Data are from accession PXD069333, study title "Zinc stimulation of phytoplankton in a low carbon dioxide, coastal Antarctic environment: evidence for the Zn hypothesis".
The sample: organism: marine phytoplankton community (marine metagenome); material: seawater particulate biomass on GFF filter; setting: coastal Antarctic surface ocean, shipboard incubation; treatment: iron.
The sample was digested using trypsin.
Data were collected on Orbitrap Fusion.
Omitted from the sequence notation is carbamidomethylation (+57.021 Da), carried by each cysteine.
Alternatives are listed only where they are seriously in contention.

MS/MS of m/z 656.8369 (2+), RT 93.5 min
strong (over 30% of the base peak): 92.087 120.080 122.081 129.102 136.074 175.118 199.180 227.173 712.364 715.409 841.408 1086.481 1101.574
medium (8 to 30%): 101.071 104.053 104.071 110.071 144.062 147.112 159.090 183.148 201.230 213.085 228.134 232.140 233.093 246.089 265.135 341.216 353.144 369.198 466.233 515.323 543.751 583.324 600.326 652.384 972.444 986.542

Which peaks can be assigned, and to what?
175.12 y1
232.14 y2
369.20 y3
583.32 y5
712.36 y6
841.41 y7
972.44 y8
1086.48 y9
543.75 y9(2+)
227.17 b2
341.22 b3
199.18 a2
104.05 M immonium
110.07 H immonium

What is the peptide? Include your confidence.
LLNMEETLHGR
Match confidence: 99%

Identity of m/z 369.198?
m/z 369.198 is labelled y3, which refers to the last 3 residues (HGR), charge 1+.

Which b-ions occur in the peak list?
b2 and b3.

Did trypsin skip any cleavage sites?
No missed sites.

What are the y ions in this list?
y1, y2, y3, y5, y6, y7, y8 and y9.